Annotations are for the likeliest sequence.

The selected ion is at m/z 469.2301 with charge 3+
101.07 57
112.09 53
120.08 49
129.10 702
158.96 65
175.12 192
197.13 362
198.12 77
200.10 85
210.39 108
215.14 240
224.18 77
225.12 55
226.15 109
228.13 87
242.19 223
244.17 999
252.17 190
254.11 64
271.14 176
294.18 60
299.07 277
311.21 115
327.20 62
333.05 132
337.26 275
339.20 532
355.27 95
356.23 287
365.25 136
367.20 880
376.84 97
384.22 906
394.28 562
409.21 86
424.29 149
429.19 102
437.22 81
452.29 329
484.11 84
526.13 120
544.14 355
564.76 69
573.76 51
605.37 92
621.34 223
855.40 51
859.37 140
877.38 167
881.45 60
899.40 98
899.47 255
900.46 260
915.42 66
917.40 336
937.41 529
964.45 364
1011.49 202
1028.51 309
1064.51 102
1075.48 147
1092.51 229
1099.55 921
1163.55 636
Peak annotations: y1 175.12, y6^2+ 409.21, y7 964.45, y8 1092.51, y9 1163.55, y7-CH4SO 900.46, y8-CH4SO 1028.51, y8-NH3 1075.48, y9-CH4SO 1099.55, y9-NH3^2+ 573.76, b2-H2O 225.12, b7-NH3^2+ 429.19, a2 215.14, immonium Q 101.07, immonium R-NH3 112.09
Likeliest peptide: ELAQM[Oxidation]REEVER, probable
Modified residues: oxidation on M5 | Chemical formula: C56H96N18O22S | Monoisotopic mass: 1404.6667 Da | Error: +1.2 ppm | Matched intensity: 25% | Source protein: Putative membrane alanyl aminopeptidase (NCAV_0019, A0A2K5ANP0) | Location: 805-815 | Measured neutral mass: 1404.668 Da | Residues whose order the peaks leave open: E1-L2, R6-E10

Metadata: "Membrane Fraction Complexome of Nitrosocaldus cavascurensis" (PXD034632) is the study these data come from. Derived from Candidatus Nitrosocaldus cavascurensis. Experimental condition: material: cell membrane fraction; medium: freshwater medium with 1 mM ammonium chloride and 1 mM pyruvate; setting: bioreactor batch culture at 68 °C, pH 7.0; extract: n-dodecyl-beta-D-maltoside solubilized membrane proteins, blue-native PAGE gel bands. The digesting enzyme was trypsin. The measurements were made on Q Exactive HF. Processing: isotope clusters collapsed and converted to charge 1; other peaks left as measured.